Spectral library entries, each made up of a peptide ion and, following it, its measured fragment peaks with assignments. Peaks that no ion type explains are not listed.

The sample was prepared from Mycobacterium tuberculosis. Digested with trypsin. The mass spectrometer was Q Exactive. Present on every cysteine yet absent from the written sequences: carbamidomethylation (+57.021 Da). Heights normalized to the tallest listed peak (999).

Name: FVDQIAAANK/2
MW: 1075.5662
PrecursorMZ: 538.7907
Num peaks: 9
147.113 137 y1
219.150 999 a2
244.094 342 int DQ
247.144 244 b2
261.157 229 y2
332.193 173 y3
403.227 284 y4
474.268 369 y5
830.435 347 y8
Confidence: secure